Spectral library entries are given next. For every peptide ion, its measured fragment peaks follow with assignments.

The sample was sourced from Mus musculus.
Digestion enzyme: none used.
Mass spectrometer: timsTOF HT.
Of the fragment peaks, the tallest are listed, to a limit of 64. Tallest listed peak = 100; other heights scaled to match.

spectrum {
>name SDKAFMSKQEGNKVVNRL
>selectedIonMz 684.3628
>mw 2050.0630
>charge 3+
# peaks
(226.1116, 9) | (238.0672, 7) | (244.1257, 13) | (315.1647, 8) internal DKA | (355.6855, 7) | (370.2150, 6)
(384.1873, 23) b4-H2O | (402.1993, 54) b4 | (450.2757, 37) y8++ | (501.3177, 56) y4 | (505.7982, 8) y9-H2O++ | (521.2423, 6)
(531.2208, 7) | (533.7625, 7) | (549.2666, 35) b5 | (562.7673, 8) | (570.8160, 7) | (576.7662, 8) b10++
(578.8247, 14) y10++ | (579.3185, 9) | (587.2748, 8) | (600.3816, 42) y5 | (601.3691, 7) | (617.0101, 55) y16+++
(617.3461, 100) y16+++ M+1 | (618.0016, 7) | (641.3212, 7) | (646.6688, 12) | (646.9982, 33) | (647.3458, 18)
(647.6642, 9) | (652.3444, 10) | (654.2805, 6) | (655.3496, 10) y17+++ | (655.7000, 9) | (658.6794, 8)
(662.8091, 11) | (666.3445, 7) | (669.3581, 8) | (678.3593, 28) p-H2O+++ | (678.3733, 6) | (678.4218, 7)
(678.7043, 10) | (681.3103, 9) | (681.6032, 7) | (686.3889, 47) y12++ | (686.8990, 11) | (700.3890, 8)
(726.8483, 10) | (726.8640, 12) | (728.4794, 14) y6 | (751.9102, 18) y13++ | (751.9329, 8) | (752.4193, 24)
(761.8960, 8) | (775.8853, 7) b14++ | (776.3972, 20) | (825.4473, 65) y14++ | (852.4481, 9) y15-NH3++ | (860.9611, 80) y15++
(882.9224, 7) | (899.5449, 12) y8 | (925.0081, 9) y16++ | (1029.6129, 8)
}
Estimated confidence: 0.99